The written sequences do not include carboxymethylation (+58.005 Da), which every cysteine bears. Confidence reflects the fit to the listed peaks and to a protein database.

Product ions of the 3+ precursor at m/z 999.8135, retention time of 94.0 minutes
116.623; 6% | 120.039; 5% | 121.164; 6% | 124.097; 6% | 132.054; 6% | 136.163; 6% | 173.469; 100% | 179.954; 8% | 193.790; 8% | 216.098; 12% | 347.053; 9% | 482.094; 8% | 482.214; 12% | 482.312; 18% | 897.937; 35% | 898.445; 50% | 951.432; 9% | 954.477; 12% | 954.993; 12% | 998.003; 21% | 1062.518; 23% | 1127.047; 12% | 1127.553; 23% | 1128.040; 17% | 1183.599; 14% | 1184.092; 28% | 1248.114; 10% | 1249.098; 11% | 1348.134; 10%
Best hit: NTSSLELEESLPEQPETGRQEEELPR
Confidence in the match: very likely
Modifications: none
Elemental formula: C124H201N35O51
Theoretical neutral mass: 2996.4211 Da
Mass error: -0.8 ppm
Cleavages seen: 9 of 25
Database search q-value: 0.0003
Protein match: Rab11 family-interacting protein 1 (RAB11FIP1, Q6WKZ4)
Position in protein: 683-708
Observed mass: 2996.419 Da
Order not shown by the fragments: N1-T2, S4-L5, P12-R26
What each peak is: {"b2": 216.098, "y15^2": 897.937, "y15^2 isotope": 898.445, "y16^2": 954.477, "y17^2": 998.003, "y18^2": 1062.518, "y19^2": 1127.047, "y19^2 isotope": 1127.553, "y20^2": 1183.599, "y20^2 isotope": 1184.092, "y21^2": 1248.114, "y23^2": 1348.134}

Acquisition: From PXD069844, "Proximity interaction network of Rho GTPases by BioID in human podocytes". Sample source (organism): Homo sapiens. Enzyme used for proteolysis: trypsin. Tandem mass spectra were obtained on Orbitrap Fusion.